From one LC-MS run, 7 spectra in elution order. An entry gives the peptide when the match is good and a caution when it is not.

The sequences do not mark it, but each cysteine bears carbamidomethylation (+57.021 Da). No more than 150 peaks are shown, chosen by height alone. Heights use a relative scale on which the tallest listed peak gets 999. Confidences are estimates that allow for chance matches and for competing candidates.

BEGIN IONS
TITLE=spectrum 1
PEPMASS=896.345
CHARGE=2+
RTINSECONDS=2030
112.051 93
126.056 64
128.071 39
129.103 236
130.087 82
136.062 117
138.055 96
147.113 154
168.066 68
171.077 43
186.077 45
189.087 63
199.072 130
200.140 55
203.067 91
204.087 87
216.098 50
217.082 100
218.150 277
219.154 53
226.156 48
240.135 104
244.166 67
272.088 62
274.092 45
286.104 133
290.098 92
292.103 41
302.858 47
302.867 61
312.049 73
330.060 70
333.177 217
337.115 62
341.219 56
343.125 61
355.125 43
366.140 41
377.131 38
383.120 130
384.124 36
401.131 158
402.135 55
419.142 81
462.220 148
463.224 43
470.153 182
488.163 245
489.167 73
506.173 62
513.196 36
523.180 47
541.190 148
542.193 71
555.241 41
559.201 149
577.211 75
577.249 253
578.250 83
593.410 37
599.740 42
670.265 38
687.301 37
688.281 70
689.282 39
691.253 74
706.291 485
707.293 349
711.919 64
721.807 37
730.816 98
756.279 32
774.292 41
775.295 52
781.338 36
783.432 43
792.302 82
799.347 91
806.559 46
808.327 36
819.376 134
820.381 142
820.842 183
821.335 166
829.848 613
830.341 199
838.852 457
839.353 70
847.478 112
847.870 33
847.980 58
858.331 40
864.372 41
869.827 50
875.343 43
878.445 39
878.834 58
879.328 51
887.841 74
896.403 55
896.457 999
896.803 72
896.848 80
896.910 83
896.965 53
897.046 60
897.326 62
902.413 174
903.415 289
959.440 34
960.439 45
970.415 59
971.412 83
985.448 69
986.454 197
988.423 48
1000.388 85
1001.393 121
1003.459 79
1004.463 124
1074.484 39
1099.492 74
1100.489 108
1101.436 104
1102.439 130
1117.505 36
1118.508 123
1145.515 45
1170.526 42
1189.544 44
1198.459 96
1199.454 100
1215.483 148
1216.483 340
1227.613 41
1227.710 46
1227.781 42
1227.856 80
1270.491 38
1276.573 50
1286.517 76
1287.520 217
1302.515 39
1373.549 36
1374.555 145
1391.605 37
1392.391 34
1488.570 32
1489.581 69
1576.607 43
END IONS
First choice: ESSDSANTT[+79.9663]IEDEDAK
Est. probability: 0.98
Fragment annotation: y1-H2O+ = 129.10 | y1-NH3+ = 130.09 | y1+ = 147.11 | a2+ = 189.09 | b2-H2O+ = 199.07 | y2-H2O+ = 200.14 | b2+ = 217.08 | y2+ = 218.15 | y2+ M+1 = 219.15 | internal SSD-H2O = 272.09 | b3-H2O+ = 286.10 | internal SSD = 290.10 | y3+ = 333.18 | internal SSDS = 377.13 | b4-H2O+ = 401.13 | b4-H2O+ M+1 = 402.14 | b4+ = 419.14 | y4+ = 462.22 | y4+ M+1 = 463.22 | b5-H2O+ = 488.16 | b5-H2O+ M+1 = 489.17 | b5+ = 506.17 | b6-H2O+ = 559.20 | b6+ = 577.21 | y5+ = 577.25 | y5+ M+1 = 578.25 | y6-H2O+ = 688.28 | y6-H2O+ M+1 = 689.28 | b7+ = 691.25 | y6+ = 706.29 | y6+ M+1 = 707.29 | b8-H2O+ = 774.29 | b8+ = 792.30 | y7+ = 819.38 | b9-H3PO4+ = 875.34 | y8-H3PO4+ = 902.41 | b10-H3PO4+ = 988.42 | y8+ = 1000.39 | y9-H3PO4+ = 1003.46 | y9+ = 1101.44 | y9+ M+1 = 1102.44 | y10-H3PO4+ = 1117.51 | y10-NH3+ = 1198.46 | y10-NH3+ M+1 = 1199.45 | y10+ = 1215.48 | y11+ = 1286.52 | y12+ = 1373.55 | y13+ = 1488.57

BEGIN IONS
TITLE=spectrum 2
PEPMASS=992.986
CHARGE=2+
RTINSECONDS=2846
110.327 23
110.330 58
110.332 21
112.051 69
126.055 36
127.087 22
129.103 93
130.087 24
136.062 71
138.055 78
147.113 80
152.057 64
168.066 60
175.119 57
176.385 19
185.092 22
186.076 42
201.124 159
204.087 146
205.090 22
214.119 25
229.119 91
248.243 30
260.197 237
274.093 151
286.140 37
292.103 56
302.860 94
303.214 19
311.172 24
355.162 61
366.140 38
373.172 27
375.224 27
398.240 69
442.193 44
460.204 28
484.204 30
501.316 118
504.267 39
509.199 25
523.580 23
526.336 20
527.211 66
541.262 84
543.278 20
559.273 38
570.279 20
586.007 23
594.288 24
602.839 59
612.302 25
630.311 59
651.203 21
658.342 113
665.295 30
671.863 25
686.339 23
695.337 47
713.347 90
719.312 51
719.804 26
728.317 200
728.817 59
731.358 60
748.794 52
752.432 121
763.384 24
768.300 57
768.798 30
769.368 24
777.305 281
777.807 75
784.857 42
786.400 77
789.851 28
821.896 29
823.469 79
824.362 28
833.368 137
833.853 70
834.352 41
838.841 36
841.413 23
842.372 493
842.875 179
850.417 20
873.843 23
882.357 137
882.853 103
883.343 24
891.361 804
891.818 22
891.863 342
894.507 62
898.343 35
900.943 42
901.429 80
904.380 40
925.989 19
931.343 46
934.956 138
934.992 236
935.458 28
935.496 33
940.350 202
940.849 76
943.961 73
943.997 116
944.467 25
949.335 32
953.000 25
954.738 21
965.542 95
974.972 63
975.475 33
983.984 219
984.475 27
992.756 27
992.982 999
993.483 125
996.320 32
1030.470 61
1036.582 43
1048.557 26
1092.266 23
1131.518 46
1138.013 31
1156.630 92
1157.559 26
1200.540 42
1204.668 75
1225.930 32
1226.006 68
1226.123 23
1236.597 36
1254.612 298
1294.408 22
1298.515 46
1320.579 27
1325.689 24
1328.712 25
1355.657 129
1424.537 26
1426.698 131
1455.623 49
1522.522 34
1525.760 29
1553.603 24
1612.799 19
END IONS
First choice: SPTSSVATPSSTIST[+79.9663]PTKR
Est. probability: 0.50
Alternatives: SPTSSVATPSSTIS[+79.9663]TPTKR - 0.20; SPTSSVATPSST[+79.9663]ISTPTKR - 0.10; SPTSSVATPSS[+79.9663]TISTPTKR - 0.10
These differ only in where the modification sits.
Fragment annotation, assuming the first: y1+ = 175.12 | b2+ = 185.09 | b3+ = 286.14 | y2+ = 303.21 | b4-H2O+ = 355.16 | b4+ = 373.17 | b5-H2O+ = 442.19 | b5+ = 460.20 | y4+ = 501.32 | b6-H2O+ = 541.26 | internal PTSSVA = 543.28 | b6+ = 559.27 | y10-H2O++ = 570.28 | b7-H2O+ = 612.30 | b7+ = 630.31 | b8-H2O+ = 713.35 | b8+ = 731.36 | y14++ = 763.38 | y6+ = 769.37 | y16-H2O++ = 841.41 | y16++ = 850.42 | y17++ = 900.94 | precursor-H3PO4++ = 944.00 | precursor-H2O++ = 983.98 | precursor++ = 992.98 | precursor++ M+1 = 993.48 | y11-H3PO4+ = 1156.63 | y10+ = 1157.56 | y11-H2O+ = 1236.60 | y11+ = 1254.61 | y13-H3PO4+ = 1328.71 | y12+ = 1355.66 | y13+ = 1426.70 | y14+ = 1525.76 | y15+ = 1612.80

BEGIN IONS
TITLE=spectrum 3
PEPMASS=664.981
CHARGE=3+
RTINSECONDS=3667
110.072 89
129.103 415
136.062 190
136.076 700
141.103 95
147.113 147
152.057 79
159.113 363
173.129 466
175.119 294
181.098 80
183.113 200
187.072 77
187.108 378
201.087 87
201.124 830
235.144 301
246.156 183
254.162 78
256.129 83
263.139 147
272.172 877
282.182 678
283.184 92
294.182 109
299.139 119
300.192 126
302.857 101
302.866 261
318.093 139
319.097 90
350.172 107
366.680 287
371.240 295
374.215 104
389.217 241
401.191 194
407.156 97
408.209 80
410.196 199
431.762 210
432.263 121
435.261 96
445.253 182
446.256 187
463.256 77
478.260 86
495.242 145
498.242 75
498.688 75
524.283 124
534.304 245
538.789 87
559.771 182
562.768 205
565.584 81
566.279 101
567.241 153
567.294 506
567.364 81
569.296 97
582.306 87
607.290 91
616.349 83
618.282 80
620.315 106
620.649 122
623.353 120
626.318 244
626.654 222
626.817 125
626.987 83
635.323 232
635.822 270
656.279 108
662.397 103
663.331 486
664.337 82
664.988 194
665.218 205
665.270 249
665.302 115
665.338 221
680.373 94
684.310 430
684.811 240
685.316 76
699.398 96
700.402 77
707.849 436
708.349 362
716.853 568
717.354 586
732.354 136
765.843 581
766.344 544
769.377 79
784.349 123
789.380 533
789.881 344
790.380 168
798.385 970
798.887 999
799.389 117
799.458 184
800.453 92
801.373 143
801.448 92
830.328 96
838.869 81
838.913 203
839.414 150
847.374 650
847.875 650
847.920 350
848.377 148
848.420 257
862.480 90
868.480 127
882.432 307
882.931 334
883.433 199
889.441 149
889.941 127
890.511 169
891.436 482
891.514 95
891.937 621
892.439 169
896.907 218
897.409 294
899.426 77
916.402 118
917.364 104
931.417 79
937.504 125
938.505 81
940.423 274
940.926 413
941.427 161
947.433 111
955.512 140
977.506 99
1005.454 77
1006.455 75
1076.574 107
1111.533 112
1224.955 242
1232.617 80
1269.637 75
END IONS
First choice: ISVYYNEASS[+79.9663]HKYVPR
Est. probability: 0.85
Alternatives: ISVYYNEAS[+79.9663]SHKYVPR - 0.15
These differ only in where the modification sits.
Fragment annotation, assuming the first: H immonium = 110.07 | Y immonium = 136.08 | internal SV-CO = 159.11 | a2+ = 173.13 | y1+ = 175.12 | b2-H2O+ = 183.11 | internal SV = 187.11 | internal EA = 201.09 | b2+ = 201.12 | internal VY-CO = 235.14 | y2-H2O+ = 254.16 | internal VY = 263.14 | y2+ = 272.17 | b3-H2O+ = 282.18 | b3-H2O+ M+1 = 283.18 | b3+ = 300.19 | internal SVY = 350.17 | y3+ = 371.24 | internal YNE = 407.16 | a4+ = 435.26 | b4+ = 463.26 | y8-H3PO4++ = 478.26 | y4+ = 534.30 | y9++ = 562.77 | y10-H2O++ = 618.28 | b5+ = 626.32 | y11-H3PO4++ = 635.32 | y11-H3PO4++ M+1 = 635.82 | y5+ = 662.40 | y11++ = 684.31 | y11++ M+1 = 684.81 | y11++ M+2 = 685.32 | y12-H3PO4++ = 716.85 | y12-H3PO4++ M+1 = 717.35 | y12++ = 765.84 | y12++ M+1 = 766.34 | y13-H3PO4++ = 798.39 | y13-H3PO4++ M+1 = 798.89 | y13-H3PO4++ M+2 = 799.39 | y6+ = 799.46 | y13++ = 847.37 | y13++ M+1 = 847.88 | y14-H3PO4++ = 847.92 | y13++ M+2 = 848.38 | y14-H3PO4++ M+1 = 848.42 | y7-H3PO4+ = 868.48 | y15-H3PO4++ = 891.44 | y15-H3PO4++ M+1 = 891.94 | y15-H3PO4++ M+2 = 892.44 | y14++ = 896.91 | y14++ M+1 = 897.41 | y15-H2O++ = 931.42 | y15++ = 940.42 | y15++ M+1 = 940.93 | y15++ M+2 = 941.43 | y8-H3PO4+ = 955.51 | y11-H3PO4+ = 1269.64

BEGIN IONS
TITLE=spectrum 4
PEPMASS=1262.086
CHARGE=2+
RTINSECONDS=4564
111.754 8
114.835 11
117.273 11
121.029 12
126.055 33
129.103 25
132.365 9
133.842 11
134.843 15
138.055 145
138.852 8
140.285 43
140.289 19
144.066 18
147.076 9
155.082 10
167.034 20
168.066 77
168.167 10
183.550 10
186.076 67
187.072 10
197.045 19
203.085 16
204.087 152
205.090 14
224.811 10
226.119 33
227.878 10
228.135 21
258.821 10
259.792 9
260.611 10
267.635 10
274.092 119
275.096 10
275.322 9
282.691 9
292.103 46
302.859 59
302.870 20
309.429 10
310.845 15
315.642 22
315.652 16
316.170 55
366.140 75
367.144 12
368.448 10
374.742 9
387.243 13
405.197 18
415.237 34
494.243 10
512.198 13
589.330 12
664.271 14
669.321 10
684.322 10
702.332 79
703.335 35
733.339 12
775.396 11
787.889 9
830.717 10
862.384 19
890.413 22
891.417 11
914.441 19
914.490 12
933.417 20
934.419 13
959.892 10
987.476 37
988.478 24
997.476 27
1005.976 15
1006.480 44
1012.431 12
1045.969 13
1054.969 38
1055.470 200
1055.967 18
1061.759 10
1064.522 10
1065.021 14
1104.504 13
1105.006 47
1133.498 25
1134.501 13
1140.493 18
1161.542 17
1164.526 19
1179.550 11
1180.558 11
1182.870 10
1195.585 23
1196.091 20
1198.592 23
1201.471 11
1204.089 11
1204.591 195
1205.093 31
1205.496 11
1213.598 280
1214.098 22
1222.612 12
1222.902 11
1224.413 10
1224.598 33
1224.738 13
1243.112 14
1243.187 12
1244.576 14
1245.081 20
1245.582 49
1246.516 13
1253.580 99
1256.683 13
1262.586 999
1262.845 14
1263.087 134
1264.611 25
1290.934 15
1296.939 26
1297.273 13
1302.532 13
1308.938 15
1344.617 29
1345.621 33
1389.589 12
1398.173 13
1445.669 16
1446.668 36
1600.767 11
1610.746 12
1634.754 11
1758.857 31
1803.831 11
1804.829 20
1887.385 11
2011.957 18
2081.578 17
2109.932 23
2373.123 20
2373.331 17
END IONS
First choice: AMIVPSSPS[+79.9663]KTPEEVSTPAEEEK
Est. probability: 0.30
Alternatives: AMIVPS[+79.9663]SPSKTPEEVSTPAEEEK - 0.30; AMIVPSS[+79.9663]PSKTPEEVSTPAEEEK - 0.20; AMIVPSSPSKT[+79.9663]PEEVSTPAEEEK - 0.10
These differ only in where the modification sits.
Fragment annotation, assuming the first: y1-H2O+ = 129.10 | b2+ = 203.09 | b3+ = 316.17 | a4+ = 387.24 | y3+ = 405.20 | b4+ = 415.24 | y6-H2O+ = 684.32 | y6+ = 702.33 | y6+ M+1 = 703.34 | y8+ = 890.41 | y8+ M+1 = 891.42 | y19-H3PO4++ = 1005.98 | y19-H2O++ = 1045.97 | y19++ = 1054.97 | y20++ = 1104.50 | b11-H2O+ = 1161.54 | b11+ = 1179.55 | b11+ M+1 = 1180.56 | precursor-NH3++ = 1253.58 | y12+ = 1344.62 | y12+ M+1 = 1345.62 | y13+ = 1445.67 | b17-H2O+ = 1803.83 | b17-H2O+ M+1 = 1804.83

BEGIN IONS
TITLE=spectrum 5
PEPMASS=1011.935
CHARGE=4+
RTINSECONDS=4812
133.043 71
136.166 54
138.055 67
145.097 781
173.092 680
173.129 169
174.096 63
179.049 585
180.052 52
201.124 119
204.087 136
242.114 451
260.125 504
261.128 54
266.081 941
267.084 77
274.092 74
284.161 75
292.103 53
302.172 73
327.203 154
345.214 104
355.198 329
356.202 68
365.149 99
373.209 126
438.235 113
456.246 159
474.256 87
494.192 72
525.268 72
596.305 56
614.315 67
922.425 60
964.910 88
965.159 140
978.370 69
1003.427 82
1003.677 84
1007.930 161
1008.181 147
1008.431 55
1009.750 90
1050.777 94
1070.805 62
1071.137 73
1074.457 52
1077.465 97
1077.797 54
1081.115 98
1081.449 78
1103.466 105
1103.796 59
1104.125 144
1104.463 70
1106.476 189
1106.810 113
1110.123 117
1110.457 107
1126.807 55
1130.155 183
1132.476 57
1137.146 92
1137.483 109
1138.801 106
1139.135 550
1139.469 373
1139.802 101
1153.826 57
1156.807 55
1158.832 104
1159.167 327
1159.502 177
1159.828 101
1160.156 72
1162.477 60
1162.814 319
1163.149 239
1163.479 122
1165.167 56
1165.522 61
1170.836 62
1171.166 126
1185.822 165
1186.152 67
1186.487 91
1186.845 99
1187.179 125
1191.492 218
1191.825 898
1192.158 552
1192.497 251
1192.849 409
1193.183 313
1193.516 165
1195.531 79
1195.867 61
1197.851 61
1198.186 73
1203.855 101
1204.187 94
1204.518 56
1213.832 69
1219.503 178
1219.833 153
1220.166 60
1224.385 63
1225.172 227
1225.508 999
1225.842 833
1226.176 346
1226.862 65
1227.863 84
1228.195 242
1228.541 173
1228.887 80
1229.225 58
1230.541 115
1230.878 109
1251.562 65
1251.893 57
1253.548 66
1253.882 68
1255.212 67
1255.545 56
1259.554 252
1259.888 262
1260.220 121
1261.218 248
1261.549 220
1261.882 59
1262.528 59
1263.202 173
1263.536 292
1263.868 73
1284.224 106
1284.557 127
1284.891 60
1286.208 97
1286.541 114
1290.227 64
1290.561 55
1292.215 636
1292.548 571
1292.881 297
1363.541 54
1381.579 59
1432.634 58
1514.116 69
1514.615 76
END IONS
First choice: TASLTSASS[+79.9663]VDGSRPQACTHSESSEGLGQVNHTMEVSC
Est. probability: 0.15
Alternatives: TASLTSAS[+79.9663]SVDGSRPQACTHSESSEGLGQVNHTMEVSC - 0.15; TASLTS[+79.9663]ASSVDGSRPQACTHSESSEGLGQVNHTMEVSC - 0.05; TASLTSASSVDGS[+79.9663]RPQACTHSESSEGLGQVNHTMEVSC - 0.05
These differ only in where the modification sits.
Fragment annotation, assuming the first: C(cam) immonium = 133.04 | a2+ = 145.10 | b2+ = 173.09 | b2+ M+1 = 174.10 | y1+ = 179.05 | y1+ M+1 = 180.05 | b3-H2O+ = 242.11 | b3+ = 260.13 | b3+ M+1 = 261.13 | y2+ = 266.08 | y2+ M+1 = 267.08 | internal SLT-H2O = 284.16 | internal SLT = 302.17 | a4+ = 345.21 | b4-H2O+ = 355.20 | b4-H2O+ M+1 = 356.20 | y3+ = 365.15 | b4+ = 373.21 | b5-H2O+ = 456.25 | b5+ = 474.26 | y4+ = 494.19 | b7-H2O+ = 614.32 | y35+++ = 1262.53

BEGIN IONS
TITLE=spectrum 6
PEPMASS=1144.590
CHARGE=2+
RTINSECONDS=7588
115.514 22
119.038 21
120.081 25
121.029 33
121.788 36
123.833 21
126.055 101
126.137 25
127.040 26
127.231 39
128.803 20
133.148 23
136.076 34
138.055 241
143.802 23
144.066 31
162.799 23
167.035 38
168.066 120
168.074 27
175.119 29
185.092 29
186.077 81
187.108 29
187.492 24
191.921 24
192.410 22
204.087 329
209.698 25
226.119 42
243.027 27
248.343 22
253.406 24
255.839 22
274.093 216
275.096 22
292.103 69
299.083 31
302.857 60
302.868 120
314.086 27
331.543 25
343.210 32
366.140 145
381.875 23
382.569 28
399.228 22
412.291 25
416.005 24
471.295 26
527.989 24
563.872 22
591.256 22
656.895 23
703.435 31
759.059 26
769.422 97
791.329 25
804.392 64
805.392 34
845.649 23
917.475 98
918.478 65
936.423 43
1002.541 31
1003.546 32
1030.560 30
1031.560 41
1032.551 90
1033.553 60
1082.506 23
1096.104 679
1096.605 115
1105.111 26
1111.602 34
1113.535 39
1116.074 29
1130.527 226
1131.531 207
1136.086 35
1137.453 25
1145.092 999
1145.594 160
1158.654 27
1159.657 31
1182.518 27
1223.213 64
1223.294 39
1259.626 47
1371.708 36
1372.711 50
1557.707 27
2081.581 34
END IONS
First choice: ASGQAFELILKPPS[+79.9663]PISEAPR
Est. probability: 0.90
Fragment annotation: F immonium = 120.08 | y1+ = 175.12 | y3+ = 343.21 | y7+ = 769.42 | b8+ = 804.39 | b8+ M+1 = 805.39 | b9+ = 917.48 | b9+ M+1 = 918.48 | y8+ = 936.42 | b10+ = 1030.56 | y10-H3PO4+ = 1032.55 | y10-H3PO4+ M+1 = 1033.55 | y10+ = 1130.53 | y10+ M+1 = 1131.53 | precursor-NH3++ = 1136.09 | b11+ = 1158.65 | b11+ M+1 = 1159.66 | y12+ = 1371.71 | y12+ M+1 = 1372.71

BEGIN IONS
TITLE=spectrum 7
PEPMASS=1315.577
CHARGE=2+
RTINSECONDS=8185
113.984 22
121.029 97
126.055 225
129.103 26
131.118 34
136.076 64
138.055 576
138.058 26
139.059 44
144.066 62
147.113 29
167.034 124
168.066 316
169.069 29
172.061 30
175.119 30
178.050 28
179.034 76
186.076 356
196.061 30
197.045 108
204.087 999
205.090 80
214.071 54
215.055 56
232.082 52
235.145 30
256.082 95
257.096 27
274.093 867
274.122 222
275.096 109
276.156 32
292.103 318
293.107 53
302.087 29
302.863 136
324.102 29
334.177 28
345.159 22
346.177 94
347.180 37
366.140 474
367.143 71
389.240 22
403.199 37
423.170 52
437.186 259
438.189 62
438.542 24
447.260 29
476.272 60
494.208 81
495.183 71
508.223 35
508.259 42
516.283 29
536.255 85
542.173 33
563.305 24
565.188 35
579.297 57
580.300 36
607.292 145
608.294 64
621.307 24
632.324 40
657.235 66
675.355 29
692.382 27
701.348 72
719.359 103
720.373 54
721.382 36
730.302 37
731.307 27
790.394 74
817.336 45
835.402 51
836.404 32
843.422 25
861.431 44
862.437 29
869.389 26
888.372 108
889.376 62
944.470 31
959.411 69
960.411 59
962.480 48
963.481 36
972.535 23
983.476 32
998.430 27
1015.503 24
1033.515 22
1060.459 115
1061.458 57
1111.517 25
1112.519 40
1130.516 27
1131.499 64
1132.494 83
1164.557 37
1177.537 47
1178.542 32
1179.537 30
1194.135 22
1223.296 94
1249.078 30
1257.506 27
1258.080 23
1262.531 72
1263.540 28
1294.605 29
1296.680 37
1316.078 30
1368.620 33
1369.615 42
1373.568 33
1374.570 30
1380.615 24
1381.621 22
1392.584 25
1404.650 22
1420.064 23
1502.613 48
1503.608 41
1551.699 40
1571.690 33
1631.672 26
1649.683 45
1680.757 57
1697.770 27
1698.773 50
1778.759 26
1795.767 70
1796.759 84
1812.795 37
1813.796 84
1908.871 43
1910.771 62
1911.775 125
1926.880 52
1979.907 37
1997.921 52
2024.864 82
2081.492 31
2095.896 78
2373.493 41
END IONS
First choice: LCYVALDFEQEMATAASSS[+79.9663]SLEK
Est. probability: 0.55
Alternatives: LCYVALDFEQEMATAASS[+79.9663]SSLEK - 0.40
These differ only in where the modification sits.
Fragment annotation, assuming the first: y1-H2O+ = 129.10 | Y immonium = 136.08 | y1+ = 147.11 | b2+ = 274.12 | y2+ = 276.16 | internal YVA = 334.18 | y3+ = 389.24 | internal CYV = 423.17 | b3+ = 437.19 | b3+ M+1 = 438.19 | internal YVAL = 447.26 | y4+ = 476.27 | internal CYVA = 494.21 | a4+ = 508.26 | b4+ = 536.26 | a5+ = 579.30 | a5+ M+1 = 580.30 | b5+ = 607.29 | b5+ M+1 = 608.29 | y6-H3PO4+ = 632.32 | a6+ = 692.38 | y7-H3PO4+ = 719.36 | b6+ = 720.37 | b6+ M+1 = 721.38 | y6+ = 730.30 | y6+ M+1 = 731.31 | y8-H3PO4+ = 790.39 | y7+ = 817.34 | b7+ = 835.40 | b7+ M+1 = 836.40 | y9-H3PO4+ = 861.43 | y9-H3PO4+ M+1 = 862.44 | y8+ = 888.37 | y8+ M+1 = 889.38 | y9+ = 959.41 | y9+ M+1 = 960.41 | y10-H3PO4+ = 962.48 | y10-H3PO4+ M+1 = 963.48 | y11-H3PO4+ = 1033.52 | y10+ = 1060.46 | y10+ M+1 = 1061.46 | b9+ = 1111.52 | y11+ = 1131.50 | y11+ M+1 = 1132.49 | y12-H3PO4+ = 1164.56 | y12+ = 1262.53 | y12+ M+1 = 1263.54 | b11+ = 1368.62 | b11+ M+1 = 1369.62 | y13-H2O+ = 1373.57 | y13-H2O+ M+1 = 1374.57 | y14-NH3+ = 1502.61 | y14-NH3+ M+1 = 1503.61 | y16-H3PO4+ = 1697.77 | y16-H3PO4+ M+1 = 1698.77 | y17-H3PO4+ = 1812.80 | y17+ = 1910.77 | y17+ M+1 = 1911.78

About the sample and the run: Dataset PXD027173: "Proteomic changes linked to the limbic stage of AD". Sample species: Homo sapiens. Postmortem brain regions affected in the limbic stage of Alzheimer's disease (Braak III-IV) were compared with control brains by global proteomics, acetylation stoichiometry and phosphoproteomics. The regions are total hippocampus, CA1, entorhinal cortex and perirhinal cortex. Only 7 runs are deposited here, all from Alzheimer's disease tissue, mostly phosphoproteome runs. Cryostat sections lysed in SDS/DTT, alkylated, ethanol precipitated; lysines chemically acetylated with NAS-d3 for global/acetylome, or Fe(III)-IMAC phosphopeptide enrichment; tryptic digestion; nanoLC C18 on Q Exactive HF-X, top20 or top15 DDA. Digestion was done with trypsin. Ion dissociation was performed by HCD.